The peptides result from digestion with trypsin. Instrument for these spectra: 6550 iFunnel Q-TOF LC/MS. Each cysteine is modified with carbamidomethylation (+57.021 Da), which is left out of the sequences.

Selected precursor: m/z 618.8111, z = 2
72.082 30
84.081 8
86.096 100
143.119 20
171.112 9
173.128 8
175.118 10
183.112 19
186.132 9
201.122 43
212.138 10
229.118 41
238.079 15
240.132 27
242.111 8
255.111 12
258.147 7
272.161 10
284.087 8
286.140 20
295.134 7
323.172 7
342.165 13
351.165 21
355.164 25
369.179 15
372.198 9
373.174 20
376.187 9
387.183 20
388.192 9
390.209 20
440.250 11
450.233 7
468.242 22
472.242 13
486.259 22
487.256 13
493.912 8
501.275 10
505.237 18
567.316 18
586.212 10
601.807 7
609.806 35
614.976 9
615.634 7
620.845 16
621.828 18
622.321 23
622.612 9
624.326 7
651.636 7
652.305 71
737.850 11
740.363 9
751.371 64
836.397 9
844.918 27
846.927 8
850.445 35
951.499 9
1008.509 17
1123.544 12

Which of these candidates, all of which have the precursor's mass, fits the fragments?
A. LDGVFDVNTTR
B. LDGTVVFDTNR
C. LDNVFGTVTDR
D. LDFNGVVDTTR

LDGTVVFDTNR, candidate B.

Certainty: secure
Assignments: 72.08 -> imm V, 86.10 -> imm L/I, 175.12 -> y1, 201.12 -> a2, 229.12 -> b2, 258.15 -> a3, 286.14 -> b3, 369.18 -> b4-H2O, 372.20 -> y3-H2O, 373.17 -> int. DGTV, 376.19 -> y6++, 387.18 -> b4, 390.21 -> y3, 468.24 -> b5-H2O, 486.26 -> b5, 505.24 -> y4, 567.32 -> b6-H2O, 609.81 -> precursor-H2O++, 652.31 -> y5, 751.37 -> y6, 850.45 -> y7, 951.50 -> y8, 1008.51 -> y9, 1123.54 -> y10